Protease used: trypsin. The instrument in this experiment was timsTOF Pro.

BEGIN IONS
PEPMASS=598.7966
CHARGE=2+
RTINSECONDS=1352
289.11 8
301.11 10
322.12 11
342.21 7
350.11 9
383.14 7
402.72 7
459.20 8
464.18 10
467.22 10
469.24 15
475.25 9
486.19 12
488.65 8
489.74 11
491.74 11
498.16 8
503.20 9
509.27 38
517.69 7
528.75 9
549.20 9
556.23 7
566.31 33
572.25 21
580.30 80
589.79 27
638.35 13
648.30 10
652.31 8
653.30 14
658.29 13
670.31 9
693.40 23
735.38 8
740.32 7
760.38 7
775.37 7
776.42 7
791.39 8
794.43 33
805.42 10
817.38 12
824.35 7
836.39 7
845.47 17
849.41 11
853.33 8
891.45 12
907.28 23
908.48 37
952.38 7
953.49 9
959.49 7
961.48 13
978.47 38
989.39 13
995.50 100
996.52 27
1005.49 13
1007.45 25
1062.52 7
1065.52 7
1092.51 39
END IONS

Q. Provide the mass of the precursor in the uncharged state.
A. The expression (m/z − 1.00728) × 2 evaluates to 1195.579 Da.

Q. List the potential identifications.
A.
#1 NSSNTIASFQK (99%)

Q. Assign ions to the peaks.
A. 509.27 [y4]; 580.30 [y5]; 693.40 [y6]; 794.43 [y7]; 908.48 [y8]; 995.50 [y9]; 289.11 [b3]; 775.37 [b8]; 776.42 [y7-H2O]; 891.45 [y8-NH3]; 978.47 [y9-NH3]; 489.74 [y9-NH3(2+)]; 1065.52 [y10-NH3]; 486.19 [b5-H2O]; 670.31 [b7-H2O]; 589.79 [parent-H2O(2+)]

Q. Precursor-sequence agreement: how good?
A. The theoretical value, m/z 598.7989, yields a relative error of -3.9 ppm.

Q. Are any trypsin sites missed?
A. None.